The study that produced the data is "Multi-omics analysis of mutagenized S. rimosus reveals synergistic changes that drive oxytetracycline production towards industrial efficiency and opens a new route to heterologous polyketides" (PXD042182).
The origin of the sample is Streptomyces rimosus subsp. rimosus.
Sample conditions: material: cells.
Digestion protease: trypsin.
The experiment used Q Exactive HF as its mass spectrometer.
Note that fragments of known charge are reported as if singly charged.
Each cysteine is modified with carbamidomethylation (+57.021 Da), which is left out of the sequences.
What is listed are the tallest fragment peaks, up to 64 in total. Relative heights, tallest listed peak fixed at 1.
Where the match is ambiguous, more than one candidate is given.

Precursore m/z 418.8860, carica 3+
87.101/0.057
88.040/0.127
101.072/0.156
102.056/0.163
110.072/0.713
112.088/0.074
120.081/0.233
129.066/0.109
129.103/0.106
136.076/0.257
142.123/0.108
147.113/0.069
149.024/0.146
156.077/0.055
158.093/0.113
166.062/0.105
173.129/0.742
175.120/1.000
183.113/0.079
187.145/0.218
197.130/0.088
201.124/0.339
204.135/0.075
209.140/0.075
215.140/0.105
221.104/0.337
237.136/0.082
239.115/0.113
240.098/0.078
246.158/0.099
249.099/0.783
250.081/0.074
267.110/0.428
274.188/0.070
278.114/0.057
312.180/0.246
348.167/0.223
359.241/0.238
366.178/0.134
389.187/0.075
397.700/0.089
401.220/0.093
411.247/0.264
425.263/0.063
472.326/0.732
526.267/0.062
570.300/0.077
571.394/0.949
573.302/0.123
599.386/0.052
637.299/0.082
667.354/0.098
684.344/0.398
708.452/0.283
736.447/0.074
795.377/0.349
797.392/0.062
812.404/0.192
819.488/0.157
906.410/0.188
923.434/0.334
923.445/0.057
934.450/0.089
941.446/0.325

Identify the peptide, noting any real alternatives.
  ITVEQGTDHVR (confidence 0.99)

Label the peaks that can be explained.
88.040 (Imm-D); 101.072 (Imm-Q); 102.056 (Imm-E); 110.072 (Imm-H); 112.088 (Imm-R-NH3); 158.093 (y1-NH3); 175.120 (y1); 187.145 (a2); 197.130 (b2-H2O); 215.140 (b2); 274.188 (y2); 397.700 (y7-H2O^2); 411.247 (y3); 684.344 (y6); 795.377 (y7-NH3); 812.404 (y7); 923.434 (y8-H2O); 941.446 (y8)

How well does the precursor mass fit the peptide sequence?
theoretical_mz=418.8861; error=-0.2 ppm.

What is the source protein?
DUF427 domain-containing protein (SRIMR7_05550, A0ABY3YW81), residues 9 to 19.

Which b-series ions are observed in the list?
b2.

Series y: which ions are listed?
y1, y2, y3, y6, y7 and y8.